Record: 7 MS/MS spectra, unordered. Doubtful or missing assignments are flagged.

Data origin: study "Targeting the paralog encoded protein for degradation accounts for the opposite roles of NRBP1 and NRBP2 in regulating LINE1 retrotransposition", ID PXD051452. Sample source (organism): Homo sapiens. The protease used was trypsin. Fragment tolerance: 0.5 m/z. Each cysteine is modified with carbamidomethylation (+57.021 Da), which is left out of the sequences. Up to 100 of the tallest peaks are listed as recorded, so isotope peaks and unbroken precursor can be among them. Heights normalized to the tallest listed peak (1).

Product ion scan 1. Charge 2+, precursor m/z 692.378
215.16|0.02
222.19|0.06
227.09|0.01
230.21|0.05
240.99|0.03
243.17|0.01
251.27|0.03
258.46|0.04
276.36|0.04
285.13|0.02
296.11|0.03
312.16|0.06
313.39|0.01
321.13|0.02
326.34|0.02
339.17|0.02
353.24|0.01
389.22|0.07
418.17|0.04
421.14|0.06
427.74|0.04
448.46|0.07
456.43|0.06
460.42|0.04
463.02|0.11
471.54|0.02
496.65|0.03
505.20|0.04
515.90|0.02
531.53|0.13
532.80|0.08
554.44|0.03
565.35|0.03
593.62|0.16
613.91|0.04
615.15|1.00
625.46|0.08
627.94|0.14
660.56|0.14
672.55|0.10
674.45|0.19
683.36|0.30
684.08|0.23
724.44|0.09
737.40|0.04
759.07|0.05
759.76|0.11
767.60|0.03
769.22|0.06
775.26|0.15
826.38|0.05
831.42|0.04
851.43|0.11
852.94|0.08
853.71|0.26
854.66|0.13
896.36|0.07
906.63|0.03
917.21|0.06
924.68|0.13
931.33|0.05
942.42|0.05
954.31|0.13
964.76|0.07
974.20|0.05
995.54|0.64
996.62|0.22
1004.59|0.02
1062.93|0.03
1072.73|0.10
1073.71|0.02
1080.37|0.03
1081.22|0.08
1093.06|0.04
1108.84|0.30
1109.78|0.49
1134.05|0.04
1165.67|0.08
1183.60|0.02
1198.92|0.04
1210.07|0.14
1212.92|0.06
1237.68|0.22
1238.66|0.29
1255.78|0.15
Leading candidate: (+26.02)-ERLAEVEAALEK (weak)
Peak annotations:
- 276.36: y2 +EK
- 460.42: y4 +AL
- 531.53: y5 +A
- 660.56: y6 +E
- 759.76: y7 +V
- 1072.73: y10 +LAE
- 615.15: y11++ +R
- 496.65: b4
- 625.46: b5 +E
- 724.44: b6 +V
- 853.71: b7 +E
- 924.68: b8 +A
- 463.02: b8++
- 995.54: b9 +A
- 1108.84: b10 +L
- 1237.68: b11 +E
- 906.63: b8-H2O
- 683.36: prec-H2O++
- 854.66: b7 13C
- 996.62: b9 13C
- 1073.71: y10 13C

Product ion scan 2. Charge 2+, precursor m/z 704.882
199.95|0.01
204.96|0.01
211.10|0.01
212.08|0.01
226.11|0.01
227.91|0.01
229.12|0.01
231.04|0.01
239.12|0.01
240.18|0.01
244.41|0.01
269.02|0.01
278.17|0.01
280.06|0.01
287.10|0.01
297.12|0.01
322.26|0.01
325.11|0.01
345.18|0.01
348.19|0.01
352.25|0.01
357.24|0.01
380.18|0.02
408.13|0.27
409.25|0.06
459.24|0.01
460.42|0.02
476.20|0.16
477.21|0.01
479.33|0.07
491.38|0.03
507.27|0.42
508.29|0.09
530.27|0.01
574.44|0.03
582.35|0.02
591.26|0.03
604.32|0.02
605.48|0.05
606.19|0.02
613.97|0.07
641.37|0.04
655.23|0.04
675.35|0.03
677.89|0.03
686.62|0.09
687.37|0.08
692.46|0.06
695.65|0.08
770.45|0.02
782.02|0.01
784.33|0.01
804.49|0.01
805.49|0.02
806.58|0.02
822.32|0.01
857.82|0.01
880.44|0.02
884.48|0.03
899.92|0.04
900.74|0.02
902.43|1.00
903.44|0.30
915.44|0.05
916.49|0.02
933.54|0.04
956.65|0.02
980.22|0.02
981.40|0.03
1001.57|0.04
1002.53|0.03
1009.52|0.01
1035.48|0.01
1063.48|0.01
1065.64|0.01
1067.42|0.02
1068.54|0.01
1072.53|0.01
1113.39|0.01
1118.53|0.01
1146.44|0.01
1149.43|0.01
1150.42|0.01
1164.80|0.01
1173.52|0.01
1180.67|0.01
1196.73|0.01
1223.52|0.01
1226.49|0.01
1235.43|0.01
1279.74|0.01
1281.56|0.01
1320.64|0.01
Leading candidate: (+26.02)-VGPQVPLSEPGFR (strong)
Bond coverage: 6 of 12
Order not shown by the fragments: V1-G2, P3-Q4, S8-E9, P10-R13
Peak annotations:
- 476.20: y4
- 692.46: y6 +SE
- 805.49: y7 +L
- 902.43: y8 +P
- 1001.57: y9 +V
- 613.97: y11++ +PQ
- 408.13: b4
- 507.27: b5 +V
- 933.54: b9
- 675.35: y6-NH3
- 884.48: y8-H2O
- 915.44: b9-H2O
- 380.18: a4
- 479.33: a5
- 695.65: prec-H2O++
- 409.25: b4 13C
- 477.21: y4 13C
- 508.29: b5 13C
- 903.44: y8 13C

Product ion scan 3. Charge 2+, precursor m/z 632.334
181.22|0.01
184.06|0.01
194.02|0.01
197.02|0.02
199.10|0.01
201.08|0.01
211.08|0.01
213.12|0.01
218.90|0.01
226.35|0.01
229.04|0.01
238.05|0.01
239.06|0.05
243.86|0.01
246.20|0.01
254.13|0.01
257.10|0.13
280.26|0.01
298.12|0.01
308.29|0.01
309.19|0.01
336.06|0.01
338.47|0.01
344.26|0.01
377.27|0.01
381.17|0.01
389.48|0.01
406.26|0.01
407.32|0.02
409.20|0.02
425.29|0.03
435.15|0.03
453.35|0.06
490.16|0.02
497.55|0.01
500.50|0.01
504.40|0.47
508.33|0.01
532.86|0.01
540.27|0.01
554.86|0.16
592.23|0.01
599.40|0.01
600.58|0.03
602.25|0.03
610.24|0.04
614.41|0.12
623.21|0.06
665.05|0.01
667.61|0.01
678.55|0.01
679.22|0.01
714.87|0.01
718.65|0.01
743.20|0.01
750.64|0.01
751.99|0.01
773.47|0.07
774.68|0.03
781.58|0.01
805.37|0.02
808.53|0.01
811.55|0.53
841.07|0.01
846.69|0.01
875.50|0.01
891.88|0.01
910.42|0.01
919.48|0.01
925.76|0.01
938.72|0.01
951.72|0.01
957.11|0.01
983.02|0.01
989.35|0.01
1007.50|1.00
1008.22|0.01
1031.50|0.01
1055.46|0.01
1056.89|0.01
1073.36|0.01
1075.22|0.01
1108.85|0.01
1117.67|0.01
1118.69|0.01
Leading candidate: (+42.01)-LTPVPDSFFAK (very weak)
Peak annotations:
- 811.55: y7
- 1007.50: y9 +PV
- 504.40: y9++
- 554.86: y10++ +T
- 257.10: b2 +(+42.01)-LT
- 453.35: b4 +PV
- 239.06: b2-H2O
- 435.15: b4-H2O
- 425.29: a4
- 623.21: prec-H2O++

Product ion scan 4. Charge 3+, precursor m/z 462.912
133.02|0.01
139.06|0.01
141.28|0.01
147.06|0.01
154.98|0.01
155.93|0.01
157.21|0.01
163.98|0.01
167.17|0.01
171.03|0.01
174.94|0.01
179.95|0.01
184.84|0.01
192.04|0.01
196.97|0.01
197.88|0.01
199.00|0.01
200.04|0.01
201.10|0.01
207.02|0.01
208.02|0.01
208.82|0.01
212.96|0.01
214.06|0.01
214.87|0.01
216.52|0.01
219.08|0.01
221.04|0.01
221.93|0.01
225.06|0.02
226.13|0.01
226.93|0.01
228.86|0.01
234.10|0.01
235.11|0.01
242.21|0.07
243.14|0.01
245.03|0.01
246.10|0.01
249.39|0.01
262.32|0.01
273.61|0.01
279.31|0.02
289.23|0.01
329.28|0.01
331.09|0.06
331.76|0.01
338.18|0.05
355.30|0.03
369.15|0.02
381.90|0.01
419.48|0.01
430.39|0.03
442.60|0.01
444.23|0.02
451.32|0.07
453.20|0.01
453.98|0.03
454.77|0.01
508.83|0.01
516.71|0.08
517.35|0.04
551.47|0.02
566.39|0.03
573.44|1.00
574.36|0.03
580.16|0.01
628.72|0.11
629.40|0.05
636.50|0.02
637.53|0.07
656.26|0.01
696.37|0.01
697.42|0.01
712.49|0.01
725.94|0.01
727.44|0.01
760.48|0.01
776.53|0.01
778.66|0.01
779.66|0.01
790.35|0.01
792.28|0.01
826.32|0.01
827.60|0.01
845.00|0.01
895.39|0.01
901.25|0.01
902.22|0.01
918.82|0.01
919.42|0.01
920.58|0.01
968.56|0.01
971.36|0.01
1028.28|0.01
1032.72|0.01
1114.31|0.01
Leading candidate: LQLLE(+14.02)DDKENR (very weak); else LQLLEDDKE(+14.02)NR (very weak); else LQLLED(+14.02)DKENR (very weak); else LQLLEDD(+14.02)KENR (very weak)
Peak annotations under the best match:
- 331.09: y5++
- 516.71: y8++ +LE(+14.02)D
- 573.44: y9++ +L
- 637.53: y10++ +Q
- 242.21: b2 +LQ
- 355.30: b3 +L
- 225.06: b2-NH3
- 338.18: b3-NH3
- 628.72: y10-H2O++ or y10-NH3++

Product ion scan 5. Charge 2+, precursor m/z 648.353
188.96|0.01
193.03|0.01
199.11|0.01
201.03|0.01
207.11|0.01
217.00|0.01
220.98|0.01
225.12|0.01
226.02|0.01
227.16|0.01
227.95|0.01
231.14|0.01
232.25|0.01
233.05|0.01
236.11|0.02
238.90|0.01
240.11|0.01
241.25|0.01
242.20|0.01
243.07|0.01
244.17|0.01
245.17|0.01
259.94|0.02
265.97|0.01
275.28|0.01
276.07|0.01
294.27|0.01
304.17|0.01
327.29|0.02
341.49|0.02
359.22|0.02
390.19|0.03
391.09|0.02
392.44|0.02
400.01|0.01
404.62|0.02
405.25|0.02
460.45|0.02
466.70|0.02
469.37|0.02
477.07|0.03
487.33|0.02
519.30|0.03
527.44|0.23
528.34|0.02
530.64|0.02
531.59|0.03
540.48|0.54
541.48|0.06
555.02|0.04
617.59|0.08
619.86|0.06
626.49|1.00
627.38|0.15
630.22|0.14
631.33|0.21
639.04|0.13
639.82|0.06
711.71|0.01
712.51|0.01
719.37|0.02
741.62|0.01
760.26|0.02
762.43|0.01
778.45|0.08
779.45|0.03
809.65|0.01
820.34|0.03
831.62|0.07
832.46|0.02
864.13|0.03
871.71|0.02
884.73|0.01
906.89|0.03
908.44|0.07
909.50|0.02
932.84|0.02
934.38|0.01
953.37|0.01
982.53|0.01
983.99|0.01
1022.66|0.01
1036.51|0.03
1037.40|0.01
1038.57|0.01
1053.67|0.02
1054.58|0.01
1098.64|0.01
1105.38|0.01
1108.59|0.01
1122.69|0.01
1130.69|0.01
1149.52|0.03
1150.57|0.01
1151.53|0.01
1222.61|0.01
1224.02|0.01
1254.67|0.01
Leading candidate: (+26.02)-TDFKQYQVLK (moderate)
Peak annotations:
- 359.22: y3 +VLK
- 487.33: y4 +Q
- 778.45: y6 +QY
- 1053.67: y8 +FK
- 527.44: y8++
- 390.19: b3 +(+26.02)-TDF
- 1036.51: b8
- 1149.52: b9 +L
- 639.04: prec-H2O++
- 779.45: y6 13C
- 1037.40: b8 13C
- 1054.58: y8 13C

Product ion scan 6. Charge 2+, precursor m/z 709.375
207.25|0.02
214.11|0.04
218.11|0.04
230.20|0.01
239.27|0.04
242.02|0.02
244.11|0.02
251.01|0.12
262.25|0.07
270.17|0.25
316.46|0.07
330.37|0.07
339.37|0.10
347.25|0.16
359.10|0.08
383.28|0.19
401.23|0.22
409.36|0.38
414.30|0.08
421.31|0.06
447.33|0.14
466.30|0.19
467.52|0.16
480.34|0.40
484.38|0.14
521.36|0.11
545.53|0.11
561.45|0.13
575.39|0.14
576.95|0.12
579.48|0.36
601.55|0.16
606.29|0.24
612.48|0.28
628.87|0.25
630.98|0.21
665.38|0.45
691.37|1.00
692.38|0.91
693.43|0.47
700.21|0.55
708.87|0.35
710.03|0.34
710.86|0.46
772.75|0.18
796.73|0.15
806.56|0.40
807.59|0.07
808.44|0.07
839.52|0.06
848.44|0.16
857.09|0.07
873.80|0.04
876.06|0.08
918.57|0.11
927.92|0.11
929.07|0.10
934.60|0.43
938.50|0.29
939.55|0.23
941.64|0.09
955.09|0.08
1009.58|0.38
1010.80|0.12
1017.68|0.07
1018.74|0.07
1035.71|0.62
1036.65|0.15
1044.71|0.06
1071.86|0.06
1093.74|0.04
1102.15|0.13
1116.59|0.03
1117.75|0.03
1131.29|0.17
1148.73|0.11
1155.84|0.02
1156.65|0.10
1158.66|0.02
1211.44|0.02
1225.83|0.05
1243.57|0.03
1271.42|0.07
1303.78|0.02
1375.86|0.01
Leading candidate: (+26.02)-DGALTQLNVAFSR (moderate)
Peak annotations:
- 262.25: y2 +SR
- 409.36: y3 +F
- 480.34: y4 +A
- 579.48: y5 +V
- 693.43: y6 +N
- 347.25: y6++
- 806.56: y7 +L
- 934.60: y8 +Q
- 1035.71: y9 +T
- 1148.73: y10 +L
- 270.17: b3 +(+26.02)-DGA
- 383.28: b4 +L
- 484.38: b5 +T
- 612.48: b6 +Q
- 839.52: b8 +LN
- 938.50: b9 +V
- 1009.58: b10 +A
- 1156.65: b11 +F
- 1243.57: b12 +S
- 561.45: y5-H2O
- 1017.68: y9-H2O
- 1018.74: y9-NH3
- 601.55: y11-H2O++
- 466.30: b5-H2O
- 1225.83: b12-H2O
- 700.21: prec-H2O++
- 807.59: y7 13C
- 939.55: b9 13C
- 1036.65: y9 13C

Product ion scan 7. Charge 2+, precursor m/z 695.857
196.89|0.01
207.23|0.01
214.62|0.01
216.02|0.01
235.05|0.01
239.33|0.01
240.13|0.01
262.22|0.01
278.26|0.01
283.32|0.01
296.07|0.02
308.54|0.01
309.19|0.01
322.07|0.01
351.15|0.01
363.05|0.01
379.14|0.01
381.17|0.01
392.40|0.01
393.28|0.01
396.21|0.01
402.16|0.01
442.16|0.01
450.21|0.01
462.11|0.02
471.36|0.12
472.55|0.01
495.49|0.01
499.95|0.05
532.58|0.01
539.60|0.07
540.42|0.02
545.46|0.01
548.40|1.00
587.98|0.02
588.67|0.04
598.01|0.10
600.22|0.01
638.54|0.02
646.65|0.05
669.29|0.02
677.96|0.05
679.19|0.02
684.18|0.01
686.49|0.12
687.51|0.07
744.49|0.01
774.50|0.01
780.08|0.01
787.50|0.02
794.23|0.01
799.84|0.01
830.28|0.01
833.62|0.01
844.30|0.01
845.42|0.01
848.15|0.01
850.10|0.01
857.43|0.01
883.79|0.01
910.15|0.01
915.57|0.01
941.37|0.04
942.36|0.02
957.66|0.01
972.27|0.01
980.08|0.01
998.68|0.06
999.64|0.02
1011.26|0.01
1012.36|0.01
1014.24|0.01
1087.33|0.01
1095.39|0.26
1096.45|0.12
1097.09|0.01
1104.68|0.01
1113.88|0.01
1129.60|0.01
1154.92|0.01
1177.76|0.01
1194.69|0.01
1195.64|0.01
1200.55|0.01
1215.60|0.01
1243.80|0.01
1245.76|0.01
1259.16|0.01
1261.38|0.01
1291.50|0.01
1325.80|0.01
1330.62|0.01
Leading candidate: no confident match